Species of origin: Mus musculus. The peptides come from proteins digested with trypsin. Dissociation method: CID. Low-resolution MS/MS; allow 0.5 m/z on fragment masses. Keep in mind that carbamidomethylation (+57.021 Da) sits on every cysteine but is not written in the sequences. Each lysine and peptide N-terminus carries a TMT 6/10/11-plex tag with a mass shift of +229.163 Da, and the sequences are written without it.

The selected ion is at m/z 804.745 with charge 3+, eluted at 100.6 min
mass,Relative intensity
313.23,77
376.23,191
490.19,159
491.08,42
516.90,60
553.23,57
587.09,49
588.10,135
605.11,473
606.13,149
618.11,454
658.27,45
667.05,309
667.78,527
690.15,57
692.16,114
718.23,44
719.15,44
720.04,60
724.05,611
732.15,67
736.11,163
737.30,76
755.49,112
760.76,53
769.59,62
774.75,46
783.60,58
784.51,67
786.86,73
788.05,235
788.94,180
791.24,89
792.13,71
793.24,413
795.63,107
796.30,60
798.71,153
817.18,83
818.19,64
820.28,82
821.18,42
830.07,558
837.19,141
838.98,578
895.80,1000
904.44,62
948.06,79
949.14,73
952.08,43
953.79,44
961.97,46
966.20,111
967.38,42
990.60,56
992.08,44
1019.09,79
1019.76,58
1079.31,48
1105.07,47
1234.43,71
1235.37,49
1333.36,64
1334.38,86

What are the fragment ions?
376.23  y1 +K
490.19  y2 +N
605.11  y3 +D
736.11  y4 +M
837.19  y5 +T
966.20  y6 +E
1079.31  y7 +L
732.15  b4
992.08  b6 +PY
1234.43  b8 +LE
618.11  b8²⁺
1333.36  b9 +V
667.78  b9²⁺
724.05  b10²⁺ +L
788.05  b11²⁺ +E
838.98  b12²⁺ +T
904.44  b13²⁺ +M
961.97  b14²⁺ +D
587.09  y3-H2O
588.10  y3-NH3
718.23  y4-H2O
820.28  y5-NH3
658.27  b9-H2O²⁺
830.07  b12-H2O²⁺
798.71  parent-H2O³⁺
491.08  y2 13C
606.13  y3 13C
737.30  y4 13C
821.18  y5-NH3 13C
967.38  y6 13C
1235.37  b8 13C

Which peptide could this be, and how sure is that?
CINDPYLEVLETMDNK
Confidence: 99%
Other candidates: none in contention

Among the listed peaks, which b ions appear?
b4, b6, b8, b9, b10, b11, b12, b13 and b14.

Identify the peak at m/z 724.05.
m/z 724.05 corresponds to b10²⁺, i.e. the first 10 residues (CINDPYLEVL), charge 2+.